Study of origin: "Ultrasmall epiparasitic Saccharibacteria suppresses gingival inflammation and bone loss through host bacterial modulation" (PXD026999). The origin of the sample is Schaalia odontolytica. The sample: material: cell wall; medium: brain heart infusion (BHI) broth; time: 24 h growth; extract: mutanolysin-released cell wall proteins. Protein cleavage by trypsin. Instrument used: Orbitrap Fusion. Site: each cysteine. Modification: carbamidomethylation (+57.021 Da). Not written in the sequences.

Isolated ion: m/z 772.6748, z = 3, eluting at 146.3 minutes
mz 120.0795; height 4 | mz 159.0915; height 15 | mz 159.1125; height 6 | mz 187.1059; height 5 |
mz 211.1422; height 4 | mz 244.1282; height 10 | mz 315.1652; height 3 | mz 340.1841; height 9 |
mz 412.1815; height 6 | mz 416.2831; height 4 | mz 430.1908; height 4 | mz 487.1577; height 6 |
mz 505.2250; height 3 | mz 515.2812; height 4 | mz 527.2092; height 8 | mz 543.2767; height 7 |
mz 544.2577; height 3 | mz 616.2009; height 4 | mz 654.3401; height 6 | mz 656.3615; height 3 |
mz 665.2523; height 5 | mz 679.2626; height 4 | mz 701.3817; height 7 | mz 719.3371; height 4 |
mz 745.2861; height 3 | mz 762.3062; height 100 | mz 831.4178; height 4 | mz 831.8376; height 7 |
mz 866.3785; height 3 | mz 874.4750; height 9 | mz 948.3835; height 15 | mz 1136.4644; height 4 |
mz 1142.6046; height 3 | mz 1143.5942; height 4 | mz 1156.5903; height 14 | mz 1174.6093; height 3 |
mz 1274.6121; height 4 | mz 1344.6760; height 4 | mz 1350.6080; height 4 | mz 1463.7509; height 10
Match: SVGAPLEPGQEDSTWPCNDEK
Probability correct: 90%
Precursor mass error: +0.6 ppm
Explained intensity: 68%
Bonds covered: 9 of 20
From protein: Phosphoenolpyruvate carboxykinase [GTP] (pckG, A0A6N2S620)
Species: Schaalia odontolytica
Observed mass: 2315.003 Da
Order taken from the database: S1-V2, P5-E7, P8-D12, S13-T14, N18-K21
Peak labels:
mz 120.0795; height 4; id none | mz 159.0915; height 15; id immonium W | mz 159.1125; height 6; id a2 | mz 187.1059; height 5; id b2 |
mz 211.1422; height 4; id PL internal | mz 244.1282; height 10; id b3 | mz 315.1652; height 3; id b4 | mz 340.1841; height 9; id PLE internal |
mz 412.1815; height 6; id EPGQ internal | mz 416.2831; height 4; id none | mz 430.1908; height 4; id none | mz 487.1577; height 6; id PCND internal |
mz 505.2250; height 3; id y4 | mz 515.2812; height 4; id none | mz 527.2092; height 8; id PGQED internal | mz 543.2767; height 7; id none |
mz 544.2577; height 3; id none | mz 616.2009; height 4; id PCNDE internal | mz 654.3401; height 6; id b7 | mz 656.3615; height 3; id none |
mz 665.2523; height 5; id y5 | mz 679.2626; height 4; id none | mz 701.3817; height 7; id none | mz 719.3371; height 4; id none |
mz 745.2861; height 3; id y6-NH3 | mz 762.3062; height 100; id y6 | mz 831.4178; height 4; id none | mz 831.8376; height 7; id y14^2 |
mz 866.3785; height 3; id none | mz 874.4750; height 9; id none | mz 948.3835; height 15; id y7 | mz 1136.4644; height 4; id y9 |
mz 1142.6046; height 3; id none | mz 1143.5942; height 4; id none | mz 1156.5903; height 14; id none | mz 1174.6093; height 3; id none |
mz 1274.6121; height 4; id none | mz 1344.6760; height 4; id none | mz 1350.6080; height 4; id b14-H2O | mz 1463.7509; height 10; id none